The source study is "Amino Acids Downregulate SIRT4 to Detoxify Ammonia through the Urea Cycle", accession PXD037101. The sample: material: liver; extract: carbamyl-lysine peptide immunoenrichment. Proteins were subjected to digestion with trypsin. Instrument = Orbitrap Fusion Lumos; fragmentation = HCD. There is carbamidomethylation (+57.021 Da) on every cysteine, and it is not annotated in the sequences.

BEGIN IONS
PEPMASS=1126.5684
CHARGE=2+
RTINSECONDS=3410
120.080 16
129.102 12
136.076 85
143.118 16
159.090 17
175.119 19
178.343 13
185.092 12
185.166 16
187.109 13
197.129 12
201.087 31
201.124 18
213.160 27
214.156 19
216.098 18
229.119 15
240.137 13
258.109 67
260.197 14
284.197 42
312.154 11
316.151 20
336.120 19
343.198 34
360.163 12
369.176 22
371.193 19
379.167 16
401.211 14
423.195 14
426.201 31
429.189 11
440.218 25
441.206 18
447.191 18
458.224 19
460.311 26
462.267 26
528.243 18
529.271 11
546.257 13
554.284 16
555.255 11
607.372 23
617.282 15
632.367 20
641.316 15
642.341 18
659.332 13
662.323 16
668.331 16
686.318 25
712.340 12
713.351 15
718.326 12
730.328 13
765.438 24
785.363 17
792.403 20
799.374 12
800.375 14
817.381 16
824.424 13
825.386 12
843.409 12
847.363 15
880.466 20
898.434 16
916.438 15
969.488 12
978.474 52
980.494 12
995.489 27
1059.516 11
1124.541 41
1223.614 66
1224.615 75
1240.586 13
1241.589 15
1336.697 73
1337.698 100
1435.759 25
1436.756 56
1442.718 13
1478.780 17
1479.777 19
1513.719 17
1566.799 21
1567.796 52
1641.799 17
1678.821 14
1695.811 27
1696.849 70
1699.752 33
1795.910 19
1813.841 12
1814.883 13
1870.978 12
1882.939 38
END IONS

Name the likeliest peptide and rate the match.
{"AEGISVEMVIVEDDSAFTVLK": "high"}

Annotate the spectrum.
{"Imm-F": 120.080, "y1-H2O": 129.102, "b2": 201.087, "b3": 258.109, "y2": 260.197, "SVE internal": 316.151, "a4": 343.198, "b4": 371.193, "b5-H2O": 440.218, "SVEM internal": 447.191, "b5": 458.224, "y4": 460.311, "y5": 607.372, "b7-H2O": 668.331, "b7": 686.318, "y7": 765.438, "b8-H2O": 799.374, "b8": 817.381, "y8": 880.466, "b9-H2O": 898.434, "b9": 916.438, "y9-NH3": 978.474, "y9": 995.489, "y10": 1124.541, "y11": 1223.614, "y11 isotope": 1224.615, "y12": 1336.697, "y12 isotope": 1337.698, "y13": 1435.759, "y14": 1566.799, "y15-NH3": 1678.821, "y15": 1695.811}